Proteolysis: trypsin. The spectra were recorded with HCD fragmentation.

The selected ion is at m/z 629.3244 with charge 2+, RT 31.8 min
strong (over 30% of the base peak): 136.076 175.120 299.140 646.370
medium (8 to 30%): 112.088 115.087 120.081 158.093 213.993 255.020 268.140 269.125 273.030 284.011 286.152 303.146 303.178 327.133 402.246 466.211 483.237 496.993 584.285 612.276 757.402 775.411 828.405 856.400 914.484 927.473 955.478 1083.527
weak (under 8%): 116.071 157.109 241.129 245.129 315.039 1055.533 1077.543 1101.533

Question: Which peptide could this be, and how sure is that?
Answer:
1. YYREPFVQR (confidence 99%)

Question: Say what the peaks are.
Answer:
- y5, 646.370
- y1, 175.120
- Y immonium, 136.076
- a2, 299.140
- y6, 775.411
- b3, 483.237
- b4, 612.276
- b6, 856.400
- y2-NH3, 286.152
- a7, 927.473
- y7-NH3, 914.484
- b7, 955.478
- a4, 584.285
- b8, 1083.527
- y1-NH3, 158.093
- b3-NH3, 466.211
- b2, 327.133
- a6, 828.405
- y2, 303.178
- y6-H2O, 757.402
- F immonium, 120.081
- R-NH3 immonium, 112.088
- y3, 402.246
- int(PF), 245.129
- y1-H2O, 157.109
- a8, 1055.533
- y8-NH3, 1077.543

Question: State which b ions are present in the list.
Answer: b2, b3, b4, b6, b7 and b8.

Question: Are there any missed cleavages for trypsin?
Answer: It contains 1, located after R3.